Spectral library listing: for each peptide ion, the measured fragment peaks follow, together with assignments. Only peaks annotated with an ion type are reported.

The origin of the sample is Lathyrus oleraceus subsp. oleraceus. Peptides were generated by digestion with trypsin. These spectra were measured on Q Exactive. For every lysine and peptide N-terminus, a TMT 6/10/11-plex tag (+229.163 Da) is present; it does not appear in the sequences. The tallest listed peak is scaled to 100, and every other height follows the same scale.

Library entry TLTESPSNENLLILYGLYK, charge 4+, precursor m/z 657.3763
- 1415.726=51 "b_11"
- 1397.701=19 "b_11-H2O"
- 1302.638=17 "b_10"
- 1285.617=13 "b_10-NH3"
- 1188.595=44 "b_9"
- 1170.582=14 "b_9-H2O"
- 1059.552=9 "b_8"
- 1041.538=4 "b_8-H2O"
- 985.595=9 "y_6"
- 945.510=12 "b_7"
- 927.493=8 "b_7-H2O"
- 872.508=25 "y_5"
- 761.424=88 "b_5"
- 743.413=25 "b_5-H2O"
- 733.429=13 "a_5"
- 709.444=59 "y_4"
- 674.392=71 "b_4"
- 655.304=9 "internal PSNENL"
- 652.423=16 "y_3"
- 646.396=13 "a_4"
- 545.350=28 "b_3"
- 542.221=12 "internal PSNEN"
- 539.339=100 "y_2"
- 527.339=13 "b_3-H2O"
- 444.302=22 "b_2"
- 428.178=10 "internal PSNE"
- 416.307=4 "a_2"
- 376.276=70 "y_1"
- 358.135=4 "internal NEN"
- 341.219=5 "internal NLL"
- 334.176=7 "internal LYG"
- 331.218=15 "b_1"
- 299.135=6 "internal PSN"
- 281.124=6 "internal PSN-H2O"
- 277.155=4 "internal LY"
- 249.160=10 "internal LY-CO"
- 244.093=11 "internal NE"
- 230.170=31 "tag ion"
- 228.134=5 "internal NL"
- 227.175=5 "internal LL"
- 226.082=4 "internal NE-H2O"
- 221.092=6 "internal YG"
- 199.181=5 "internal LL-CO"
- 136.076=64 "imm. Y"
Probability correct: 99%